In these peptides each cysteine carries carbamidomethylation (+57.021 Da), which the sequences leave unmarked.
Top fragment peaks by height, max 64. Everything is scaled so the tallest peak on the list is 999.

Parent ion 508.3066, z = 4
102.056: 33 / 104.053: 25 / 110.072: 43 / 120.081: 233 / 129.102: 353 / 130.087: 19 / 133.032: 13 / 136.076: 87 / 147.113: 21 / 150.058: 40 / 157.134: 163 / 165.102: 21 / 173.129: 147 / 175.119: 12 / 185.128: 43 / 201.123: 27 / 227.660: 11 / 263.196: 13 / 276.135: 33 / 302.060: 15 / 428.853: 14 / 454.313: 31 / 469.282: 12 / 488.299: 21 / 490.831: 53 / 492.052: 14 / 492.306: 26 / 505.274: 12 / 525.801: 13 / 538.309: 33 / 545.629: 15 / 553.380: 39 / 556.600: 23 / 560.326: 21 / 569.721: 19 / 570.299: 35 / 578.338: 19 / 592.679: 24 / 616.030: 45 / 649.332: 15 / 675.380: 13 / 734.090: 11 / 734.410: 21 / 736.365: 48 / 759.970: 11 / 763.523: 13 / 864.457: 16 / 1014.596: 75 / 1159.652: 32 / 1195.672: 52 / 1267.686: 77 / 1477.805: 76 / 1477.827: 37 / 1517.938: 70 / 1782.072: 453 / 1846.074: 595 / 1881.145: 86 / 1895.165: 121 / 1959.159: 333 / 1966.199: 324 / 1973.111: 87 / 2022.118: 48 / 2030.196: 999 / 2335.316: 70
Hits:
- ALIRVPLKKM(ox)KSIRETM, 99%
PTMs: oxidation on M10
Calculated mass: 2029.1904 Da
Precursor error: +3.4 ppm
Share of listed intensity explained: 60%
Cleavages seen: 11 of 16
Taxon: Mus musculus
Residues the ladder does not order: P6-L7, K9-M10, I13-T16
Peak identities:
- 150.06: y(1)
- 649.33: y(5)
- 736.37: y(6)
- 864.46: y(7)
- 570.30: y(9)++
- 1267.69: y(10)
- 1477.83: y(12)
- 578.34: y(14)+++
- 1846.07: y(15)
- 616.03: y(15)+++
- 1959.16: y(16)
- 185.13: b(2)
- 454.31: b(4)
- 227.66: b(4)++
- 553.38: b(5)
- 763.52: b(7)
- 1881.15: b(16)
- 1782.07: y(15)-CH4SO
- 1895.17: y(16)-CH4SO
- 157.13: a(2)
- 492.31: p-CH4SO++++
- 2030.20: p
- 102.06: imm E
- 104.05: imm M

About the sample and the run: The material is from Mus musculus. Sample preparation did not include digestion with a protease. Measured on Q Exactive.